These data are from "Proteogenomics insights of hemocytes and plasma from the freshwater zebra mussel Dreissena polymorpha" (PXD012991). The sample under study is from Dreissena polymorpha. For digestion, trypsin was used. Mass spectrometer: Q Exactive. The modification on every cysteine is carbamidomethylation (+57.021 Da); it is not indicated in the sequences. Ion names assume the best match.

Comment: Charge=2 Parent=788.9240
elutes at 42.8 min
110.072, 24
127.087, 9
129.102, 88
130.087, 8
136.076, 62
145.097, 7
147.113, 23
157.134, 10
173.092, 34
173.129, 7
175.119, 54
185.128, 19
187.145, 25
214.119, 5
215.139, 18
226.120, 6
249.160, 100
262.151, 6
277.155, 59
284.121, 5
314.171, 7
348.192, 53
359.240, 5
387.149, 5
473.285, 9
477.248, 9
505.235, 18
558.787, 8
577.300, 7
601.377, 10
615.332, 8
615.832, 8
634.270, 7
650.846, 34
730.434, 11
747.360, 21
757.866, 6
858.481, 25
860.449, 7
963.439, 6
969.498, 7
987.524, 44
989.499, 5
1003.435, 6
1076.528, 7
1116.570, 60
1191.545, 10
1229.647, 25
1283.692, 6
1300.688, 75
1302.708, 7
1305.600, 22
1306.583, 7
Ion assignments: {"249.160": "a(2)", "1300.688": "y(11)", "136.076": "immonium Y", "1116.570": "y(9)", "277.155": "b(2)", "175.119": "y(1)", "348.192": "b(3)", "987.524": "y(8)", "650.846": "y(11)^2+", "1229.647": "y(10)", "858.481": "y(7)", "185.128": "internal IA", "730.434": "y(6)", "157.134": "internal IA-CO", "601.377": "y(5)", "473.285": "y(4)", "615.832": "y(10)^2+ 13C", "615.332": "y(10)^2+", "558.787": "y(9)^2+", "314.171": "internal ALE", "969.498": "y(8)-H2O", "359.240": "y(3)", "387.149": "internal EEQ"}
Best hit: YIALEEQEKNALR [secure, 99%]
Mods: none | Chemical formula: C69H113N19O23 | Error: +4.9 ppm | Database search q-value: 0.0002 | Protein: IMD domain-containing protein (DPMN_177217, A0A9D4EBR3) | Position in protein: 149-161 | Species: Dreissena polymorpha | Measured neutral mass: 1575.833 Da